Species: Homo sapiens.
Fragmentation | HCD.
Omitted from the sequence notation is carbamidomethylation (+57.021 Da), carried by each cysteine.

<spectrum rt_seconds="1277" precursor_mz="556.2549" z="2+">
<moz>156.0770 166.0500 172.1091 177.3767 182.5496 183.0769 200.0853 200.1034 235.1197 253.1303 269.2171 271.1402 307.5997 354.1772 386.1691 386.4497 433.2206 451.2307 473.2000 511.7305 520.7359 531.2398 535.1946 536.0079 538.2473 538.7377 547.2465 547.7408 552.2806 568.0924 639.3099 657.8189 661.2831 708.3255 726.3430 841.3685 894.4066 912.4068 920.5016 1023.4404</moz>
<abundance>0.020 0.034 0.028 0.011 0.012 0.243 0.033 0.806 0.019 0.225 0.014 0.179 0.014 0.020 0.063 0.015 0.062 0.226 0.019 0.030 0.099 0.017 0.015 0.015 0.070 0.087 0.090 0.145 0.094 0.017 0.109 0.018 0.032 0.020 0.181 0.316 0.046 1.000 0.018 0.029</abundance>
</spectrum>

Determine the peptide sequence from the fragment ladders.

The precursor's neutral mass is 1110.495 Da, given m/z 556.2549 and charge 2+.

y ladder, read from the C-terminal end, beginning with water plus a proton (19.018):
y1 156.0770: +137.0592 = H
y2 253.1303: +97.0533 = P
y3 354.1772: +101.0469 = T
y4 451.2307: +97.0535 = P
y5 552.2806: +101.0499 = T
y6 639.3099: +87.0293 = S
y7 726.3430: +87.0331 = S
y8 841.3685: +115.0255 = D
y9 912.4068: +71.0383 = A
Subtract the last y ion from the whole peptide (MH+): 199.10 = tentatively A + Q, order unknown

b series, N-terminal residue first, counted from a proton (1.007):
b2 200.1034: +199.0961 = tentatively A + Q, order unknown
b3 271.1402: +71.0368 = A
b4 386.1691: +115.0289 = D
b5 473.2000: +87.0309 = S
b7 661.2831: +188.0831 = tentatively S + T, order unknown

The steps fix [199.0961 Da]ADSSTPTPH, where a mass stands for residues that they leave open.

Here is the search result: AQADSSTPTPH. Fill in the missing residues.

The gap of 199.0961 is AQ, calculated 199.096.
Peptide mass: 1110.494 Da (calculated).

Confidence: almost certain, 99%
Peak identities:
y1 156.0770
y2 253.1303
y3 354.1772
y4 451.2307
y5 552.2806
y6 639.3099
y7 726.3430
y8 841.3685
y9 912.4068
y10 2+ 520.7359
b2 200.1034
b3 271.1402
b4 386.1691
b5 473.2000
b7 661.2831
y2-H2O 235.1197
y4-H2O 433.2206
y7-H2O 708.3255
y10-NH3 1023.4404
y10-H2O 2+ 511.7305
b2-NH3 183.0769
a2 172.1091
prec-H2O 2+ 547.2465
prec-NH3 2+ 547.7408